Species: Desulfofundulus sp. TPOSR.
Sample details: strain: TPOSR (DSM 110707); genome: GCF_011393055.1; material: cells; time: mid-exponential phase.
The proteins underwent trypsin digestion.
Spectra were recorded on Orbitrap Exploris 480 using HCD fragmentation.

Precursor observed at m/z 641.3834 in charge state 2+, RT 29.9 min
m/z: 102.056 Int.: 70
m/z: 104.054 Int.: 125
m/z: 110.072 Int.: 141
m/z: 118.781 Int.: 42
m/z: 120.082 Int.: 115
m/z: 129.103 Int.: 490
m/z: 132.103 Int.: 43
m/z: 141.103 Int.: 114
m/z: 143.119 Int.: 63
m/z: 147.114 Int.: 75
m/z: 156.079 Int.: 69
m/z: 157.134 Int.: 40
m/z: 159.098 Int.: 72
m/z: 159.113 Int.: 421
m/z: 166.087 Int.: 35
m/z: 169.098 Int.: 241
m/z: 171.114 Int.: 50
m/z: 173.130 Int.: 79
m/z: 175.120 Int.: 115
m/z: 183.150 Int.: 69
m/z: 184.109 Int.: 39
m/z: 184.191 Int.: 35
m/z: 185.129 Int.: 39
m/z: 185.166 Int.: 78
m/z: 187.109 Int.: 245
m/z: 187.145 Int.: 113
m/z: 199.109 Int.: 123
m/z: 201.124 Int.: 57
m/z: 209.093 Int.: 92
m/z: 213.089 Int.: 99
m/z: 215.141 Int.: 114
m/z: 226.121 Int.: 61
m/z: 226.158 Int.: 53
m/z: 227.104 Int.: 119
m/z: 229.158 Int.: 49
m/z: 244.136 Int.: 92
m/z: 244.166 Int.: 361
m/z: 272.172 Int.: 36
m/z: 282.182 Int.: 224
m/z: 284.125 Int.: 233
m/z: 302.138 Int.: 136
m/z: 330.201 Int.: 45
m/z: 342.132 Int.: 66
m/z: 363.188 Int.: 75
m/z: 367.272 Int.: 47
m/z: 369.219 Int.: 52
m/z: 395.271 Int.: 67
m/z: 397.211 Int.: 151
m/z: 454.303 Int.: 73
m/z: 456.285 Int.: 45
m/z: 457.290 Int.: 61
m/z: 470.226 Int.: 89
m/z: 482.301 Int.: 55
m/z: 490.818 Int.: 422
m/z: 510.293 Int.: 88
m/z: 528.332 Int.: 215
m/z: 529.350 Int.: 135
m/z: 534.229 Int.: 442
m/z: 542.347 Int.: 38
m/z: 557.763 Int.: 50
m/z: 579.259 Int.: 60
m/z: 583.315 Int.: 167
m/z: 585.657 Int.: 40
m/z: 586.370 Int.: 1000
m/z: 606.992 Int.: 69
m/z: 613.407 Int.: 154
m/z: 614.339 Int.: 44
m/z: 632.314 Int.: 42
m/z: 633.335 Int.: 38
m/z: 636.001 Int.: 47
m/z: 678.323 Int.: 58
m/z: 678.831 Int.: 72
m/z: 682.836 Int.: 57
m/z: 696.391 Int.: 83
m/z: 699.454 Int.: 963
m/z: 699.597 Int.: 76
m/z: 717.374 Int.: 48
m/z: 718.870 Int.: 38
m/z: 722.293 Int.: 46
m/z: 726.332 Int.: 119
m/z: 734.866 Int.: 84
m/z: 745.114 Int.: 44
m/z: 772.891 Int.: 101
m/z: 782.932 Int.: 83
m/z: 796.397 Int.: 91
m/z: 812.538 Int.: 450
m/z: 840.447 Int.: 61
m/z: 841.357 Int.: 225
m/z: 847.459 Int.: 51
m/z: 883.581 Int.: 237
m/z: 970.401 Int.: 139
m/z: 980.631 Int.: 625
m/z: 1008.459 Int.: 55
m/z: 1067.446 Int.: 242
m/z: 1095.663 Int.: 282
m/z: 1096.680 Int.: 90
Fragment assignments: 143.119 (internal-IG-CO) | 157.134 (internal-AL-CO) | 159.113 (a2+) | 169.098 (b2-H2O+) | 171.114 (internal-IG) | 175.120 (y1+) | 185.129 (internal-AL) | 187.109 (b2+) | 213.089 (internal-DP) | 282.182 (internal-PAL) | 284.125 (b3-H2O+) | 302.138 (b3+) | 397.211 (internal-DPAL) | 470.226 (b5+) | 482.301 (y10-NH3++) | 490.818 (y10++) | 529.350 (y5+) | 583.315 (b6+) | 586.370 (y6+) | 696.391 (b7+) | 699.454 (y7+) | 812.538 (y8+) | 883.581 (y9+) | 980.631 (y10+) | 1095.663 (y11+)
Sequence: SVDPALIGGVVVR (prob. 99%)
Mods: none | Monoisotopic mass: 1280.7452 Da | Precursor error: +5.5 ppm | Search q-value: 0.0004 | Protein: ATP synthase subunit delta (atpH, A0A1M6HNW3) | Order taken from the database: S1-V2, G9-V12